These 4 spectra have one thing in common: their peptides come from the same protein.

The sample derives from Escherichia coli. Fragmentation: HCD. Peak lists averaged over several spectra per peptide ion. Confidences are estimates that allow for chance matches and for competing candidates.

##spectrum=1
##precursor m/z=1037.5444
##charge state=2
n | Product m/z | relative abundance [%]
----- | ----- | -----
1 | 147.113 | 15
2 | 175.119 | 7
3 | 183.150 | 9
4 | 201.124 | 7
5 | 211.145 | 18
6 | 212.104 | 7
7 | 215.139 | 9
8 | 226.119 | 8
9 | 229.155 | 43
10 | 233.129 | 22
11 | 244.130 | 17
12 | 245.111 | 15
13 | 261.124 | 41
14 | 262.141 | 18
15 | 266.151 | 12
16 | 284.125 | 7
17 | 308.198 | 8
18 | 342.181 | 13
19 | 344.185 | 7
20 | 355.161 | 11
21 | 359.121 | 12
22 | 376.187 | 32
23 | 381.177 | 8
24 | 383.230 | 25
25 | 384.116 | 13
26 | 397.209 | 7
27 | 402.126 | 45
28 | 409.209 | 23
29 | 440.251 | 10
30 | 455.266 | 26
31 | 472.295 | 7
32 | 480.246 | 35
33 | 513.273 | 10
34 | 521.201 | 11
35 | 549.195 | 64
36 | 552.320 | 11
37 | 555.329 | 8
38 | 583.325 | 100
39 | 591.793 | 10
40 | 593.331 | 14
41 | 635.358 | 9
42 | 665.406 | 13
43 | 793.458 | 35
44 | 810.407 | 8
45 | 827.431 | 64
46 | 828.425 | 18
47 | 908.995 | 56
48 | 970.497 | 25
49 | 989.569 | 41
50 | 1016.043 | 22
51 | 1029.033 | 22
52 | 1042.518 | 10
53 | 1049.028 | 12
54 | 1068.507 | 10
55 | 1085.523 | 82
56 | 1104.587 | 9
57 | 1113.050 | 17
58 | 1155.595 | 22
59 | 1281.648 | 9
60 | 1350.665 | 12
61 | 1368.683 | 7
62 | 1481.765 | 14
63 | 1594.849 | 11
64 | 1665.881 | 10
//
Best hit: VDVR(carb)DATGIDPVSLIAFDK
Posterior probability: 99%
Peak annotations:
147.113 → y1
262.141 → y2
409.209 → y3
480.246 → y4
593.331 → y5
989.569 → y9
1104.587 → y10
970.497 → b9
1085.523 → b10
591.793 → b11 2+
1281.648 → b12
1368.683 → b13
1481.765 → b14
1594.849 → b15
1665.881 → b16
244.130 → y2-H2O
245.111 → y2-NH3
1068.507 → b10-NH3
1350.665 → b13-H2O
1029.033 → precursor-NH3 2+

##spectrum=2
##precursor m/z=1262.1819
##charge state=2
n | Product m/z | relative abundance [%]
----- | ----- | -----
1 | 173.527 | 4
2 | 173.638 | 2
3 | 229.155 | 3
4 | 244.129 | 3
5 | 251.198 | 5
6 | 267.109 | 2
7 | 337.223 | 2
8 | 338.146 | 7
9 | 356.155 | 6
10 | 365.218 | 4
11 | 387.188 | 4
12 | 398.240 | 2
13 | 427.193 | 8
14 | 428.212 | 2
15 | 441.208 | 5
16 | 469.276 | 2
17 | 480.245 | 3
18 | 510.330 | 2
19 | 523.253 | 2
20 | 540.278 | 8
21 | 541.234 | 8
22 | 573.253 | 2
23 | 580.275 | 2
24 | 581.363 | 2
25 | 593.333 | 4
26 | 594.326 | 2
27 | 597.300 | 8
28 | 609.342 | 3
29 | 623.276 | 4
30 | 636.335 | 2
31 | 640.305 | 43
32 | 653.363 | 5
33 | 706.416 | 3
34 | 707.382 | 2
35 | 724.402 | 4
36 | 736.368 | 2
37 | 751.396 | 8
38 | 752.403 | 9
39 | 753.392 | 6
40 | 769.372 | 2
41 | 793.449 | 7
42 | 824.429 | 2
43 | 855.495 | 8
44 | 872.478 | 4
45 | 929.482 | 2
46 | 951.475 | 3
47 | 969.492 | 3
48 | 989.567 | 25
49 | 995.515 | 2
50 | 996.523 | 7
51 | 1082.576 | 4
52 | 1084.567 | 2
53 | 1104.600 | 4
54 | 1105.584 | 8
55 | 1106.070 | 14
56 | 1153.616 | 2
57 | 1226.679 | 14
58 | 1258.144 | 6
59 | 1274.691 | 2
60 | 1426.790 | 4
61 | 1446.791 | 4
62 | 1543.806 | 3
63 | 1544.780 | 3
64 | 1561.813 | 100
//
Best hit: NLHKVDVRDATGIDPVSLIAFDK
Posterior probability: 99%
Peak annotations:
480.245 → y4
593.333 → y5
706.416 → y6
793.449 → y7
989.567 → y9
1104.600 → y10
609.342 → y11 2+
1274.691 → y12
1446.791 → y14
1561.813 → y15
707.382 → b6
244.129 → y2-H2O
1543.806 → y15-H2O
1544.780 → y15-NH3
387.188 → int TGID
510.330 → int PVSLI
581.363 → int PVSLIA
594.326 → y5 isotope

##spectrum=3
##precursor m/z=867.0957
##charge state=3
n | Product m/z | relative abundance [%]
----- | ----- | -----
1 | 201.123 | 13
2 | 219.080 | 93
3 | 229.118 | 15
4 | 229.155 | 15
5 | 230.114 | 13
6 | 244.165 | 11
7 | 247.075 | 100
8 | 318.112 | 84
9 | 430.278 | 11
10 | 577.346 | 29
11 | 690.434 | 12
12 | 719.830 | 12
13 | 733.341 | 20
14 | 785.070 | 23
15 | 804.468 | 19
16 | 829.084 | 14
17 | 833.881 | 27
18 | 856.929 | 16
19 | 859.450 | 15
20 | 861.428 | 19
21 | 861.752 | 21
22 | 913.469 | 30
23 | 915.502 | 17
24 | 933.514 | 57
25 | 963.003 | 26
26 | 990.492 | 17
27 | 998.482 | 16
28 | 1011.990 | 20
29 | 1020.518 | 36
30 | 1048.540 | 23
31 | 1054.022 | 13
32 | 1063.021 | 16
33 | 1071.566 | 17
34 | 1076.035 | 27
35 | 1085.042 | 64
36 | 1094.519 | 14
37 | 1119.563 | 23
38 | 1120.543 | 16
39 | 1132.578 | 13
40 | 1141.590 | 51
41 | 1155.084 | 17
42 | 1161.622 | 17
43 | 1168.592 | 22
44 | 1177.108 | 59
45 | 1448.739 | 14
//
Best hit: DMALEDVLIITGELDENLFLAAR + a potassium ion in place of a proton (+37.956 Da) (site open)
Posterior probability: 99%
Peak annotations:
430.278 → y4
577.346 → y5
690.434 → y6
804.468 → y7
933.514 → y8
1048.540 → y9
1161.622 → y10
856.929 → y15 2+
913.469 → y16 2+
963.003 → y17 2+
1020.518 → y18 2+
1085.042 → y19 2+
1141.590 → y20 2+
1177.108 → y21 2+
785.070 → y21 3+
247.075 → b2
318.112 → b3
915.502 → y8-H2O
1011.990 → y18-NH3 2+
1076.035 → y19-H2O 2+
1132.578 → y20-H2O 2+
1168.592 → y21-NH3 2+
219.080 → a2
861.428 → precursor-NH3 3+
201.123 → int LD-CO
229.118 → int LD
861.752 → precursor-NH3 3+ isotope

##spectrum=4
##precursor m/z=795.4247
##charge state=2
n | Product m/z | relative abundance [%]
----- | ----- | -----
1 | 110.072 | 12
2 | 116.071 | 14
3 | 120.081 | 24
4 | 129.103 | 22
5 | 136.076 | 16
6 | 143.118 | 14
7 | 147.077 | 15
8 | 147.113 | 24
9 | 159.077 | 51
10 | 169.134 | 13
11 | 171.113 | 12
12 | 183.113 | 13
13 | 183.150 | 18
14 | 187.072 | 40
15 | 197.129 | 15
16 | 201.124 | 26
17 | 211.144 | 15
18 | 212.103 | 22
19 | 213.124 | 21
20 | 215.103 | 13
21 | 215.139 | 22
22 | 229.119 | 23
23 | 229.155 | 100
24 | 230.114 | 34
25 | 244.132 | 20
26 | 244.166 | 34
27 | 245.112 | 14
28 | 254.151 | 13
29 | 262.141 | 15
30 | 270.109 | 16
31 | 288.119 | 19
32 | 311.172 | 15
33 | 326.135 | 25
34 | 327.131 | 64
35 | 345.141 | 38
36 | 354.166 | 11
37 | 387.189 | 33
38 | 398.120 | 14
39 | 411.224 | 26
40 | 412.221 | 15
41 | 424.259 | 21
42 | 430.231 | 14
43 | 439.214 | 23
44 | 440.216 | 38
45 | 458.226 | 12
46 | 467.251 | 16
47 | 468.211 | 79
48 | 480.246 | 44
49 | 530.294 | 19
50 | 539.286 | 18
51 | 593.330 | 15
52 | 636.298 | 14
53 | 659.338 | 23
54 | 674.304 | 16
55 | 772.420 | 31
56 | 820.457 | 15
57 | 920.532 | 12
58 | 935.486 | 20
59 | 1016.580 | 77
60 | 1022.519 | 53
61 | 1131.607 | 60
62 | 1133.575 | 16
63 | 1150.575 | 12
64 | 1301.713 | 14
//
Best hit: DATGIDP(me2)VSLIAFDK
Posterior probability: 99%
Peak annotations:
147.113 → y1
262.141 → y2
480.246 → y4
593.330 → y5
187.072 → b2
288.119 → b3
345.141 → b4
458.226 → b5
129.103 → y1-H2O
244.132 → y2-H2O
245.112 → y2-NH3
270.109 → b3-H2O
327.131 → b4-H2O
440.216 → b5-H2O
159.077 → a2
430.231 → a5
212.103 → int ATG-H2O
230.114 → int ATG
387.189 → int TGID
411.224 → int GIDP(me2)
120.081 → imm. F
412.221 → int GIDP(me2) isotope

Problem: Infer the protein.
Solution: Large ribosomal subunit protein uL4 (rplD, P60723).

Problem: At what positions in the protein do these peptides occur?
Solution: DMALEDVLIITGELDENLFLAAR (140-162), NLHKVDVRDATGIDPVSLIAFDK (163-185), VDVRDATGIDPVSLIAFDK (167-185), DATGIDPVSLIAFDK (171-185).

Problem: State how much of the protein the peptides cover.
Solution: That is 46 of 201 residues, so 23%.